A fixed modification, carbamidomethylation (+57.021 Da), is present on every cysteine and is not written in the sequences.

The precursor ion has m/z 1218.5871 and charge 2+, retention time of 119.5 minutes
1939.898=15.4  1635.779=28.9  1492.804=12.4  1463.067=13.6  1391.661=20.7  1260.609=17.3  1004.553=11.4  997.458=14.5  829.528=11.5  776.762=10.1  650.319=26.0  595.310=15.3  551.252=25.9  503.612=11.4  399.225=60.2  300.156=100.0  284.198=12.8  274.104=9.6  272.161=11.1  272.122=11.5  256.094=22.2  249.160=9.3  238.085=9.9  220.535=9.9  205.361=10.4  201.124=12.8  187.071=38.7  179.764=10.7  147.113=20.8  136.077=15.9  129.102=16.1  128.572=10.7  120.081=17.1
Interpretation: DALVVGDMPFMSYQTSVYDAVK
Certainty: probable, 90%
Mods: none | Molecular formula: C109H166N24O35S2 | Matched intensity: 58% | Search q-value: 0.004
Peaks accounted for:
ion	m/z
imm. F	120.081
y1-H2O	129.102
imm. Y	136.077
y1	147.113
b2	187.071
a3	272.161
int ALV	284.198
b3	300.156
b4	399.225
y5	595.310
y11	1260.609
y12	1391.661
y14	1635.779

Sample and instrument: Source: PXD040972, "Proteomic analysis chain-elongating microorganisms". Sample details: organism: Clostridium kluyveri-dominated enrichment culture; material: cell pellet; medium: mineral medium. Digestion protease: trypsin. Data were collected with HCD fragmentation on Q Exactive.